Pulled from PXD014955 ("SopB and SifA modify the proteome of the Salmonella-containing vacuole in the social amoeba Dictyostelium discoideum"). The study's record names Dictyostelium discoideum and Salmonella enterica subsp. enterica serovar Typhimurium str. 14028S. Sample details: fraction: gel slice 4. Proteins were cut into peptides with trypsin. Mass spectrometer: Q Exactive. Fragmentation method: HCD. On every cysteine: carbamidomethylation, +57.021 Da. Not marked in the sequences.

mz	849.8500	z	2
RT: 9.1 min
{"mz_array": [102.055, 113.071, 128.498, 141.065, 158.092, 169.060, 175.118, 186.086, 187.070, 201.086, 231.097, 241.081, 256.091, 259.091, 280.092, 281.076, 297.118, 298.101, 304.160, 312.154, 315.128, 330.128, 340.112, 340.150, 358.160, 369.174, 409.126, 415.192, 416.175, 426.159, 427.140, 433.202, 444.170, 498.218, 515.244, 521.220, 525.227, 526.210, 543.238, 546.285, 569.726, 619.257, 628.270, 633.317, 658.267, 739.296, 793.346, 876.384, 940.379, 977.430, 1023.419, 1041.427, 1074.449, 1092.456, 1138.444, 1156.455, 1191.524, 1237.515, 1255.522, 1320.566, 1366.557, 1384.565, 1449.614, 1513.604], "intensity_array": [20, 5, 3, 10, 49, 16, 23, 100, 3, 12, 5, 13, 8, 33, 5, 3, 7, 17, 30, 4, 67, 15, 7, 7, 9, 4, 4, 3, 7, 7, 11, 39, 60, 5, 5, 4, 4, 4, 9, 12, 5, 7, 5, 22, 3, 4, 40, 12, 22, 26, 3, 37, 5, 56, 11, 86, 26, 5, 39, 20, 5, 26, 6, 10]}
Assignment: NAEEVDTM(+15.99)CSIEER - 99%
Modified residues: oxidation on M8; Molecular formula: C65H107N19O30S2; Theoretical neutral mass: 1697.6873 Da; Precursor mass error: -1.1 ppm; Share of listed intensity explained: 94%; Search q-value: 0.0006; From protein: Uncharacterized protein (DDB_G0268236, Q55F70); Location: 163-176; Taxon: Dictyostelium discoideum; Observed mass: 1697.685 Da; Order taken from the database: N1-A2
What each peak is: 186.086 is b2 | 1156.455 is y9 | 315.128 is b3 | 444.170 is b4 | 1092.456 is y9-64 | 158.092 is a2 | 793.346 is y6 | 433.202 is y3 | 1255.522 is y10 | 1041.427 is y8 | 259.091 is internal EE | 304.160 is y2 | 1384.565 is y11 | 1191.524 is y10-64 | 977.430 is y8-64 | 175.118 is y1 | 940.379 is y7 | 633.317 is y5 | 102.055 is imm E | 1320.566 is y11-64 | 298.101 is b3-17 | 169.060 is b2-17 | 330.128 is internal AEE | 241.081 is internal EE-18 | 546.285 is y4 | 201.086 is internal AE | 876.384 is y7-64 | 1138.444 is y9-18 | 427.140 is b4-17 | 1513.604 is y12 | 358.160 is internal EEV | 543.238 is b5 | 426.159 is b4-18 | 416.175 is y3-17 | 297.118 is b3-18 | 340.150 is internal EEV-18 | 619.257 is y10-18^2+ | 1449.614 is y12-64 | 515.244 is a5 | 569.726 is y9-18^2+ | 1366.557 is y11-18 | 628.270 is y10^2+ | 1237.515 is y10-18 | 231.097 is internal EE-28 | 521.220 is y8^2+ | 525.227 is b5-18 | 526.210 is b5-17 | 415.192 is y3-18 | 658.267 is b6 | 1023.419 is y8-18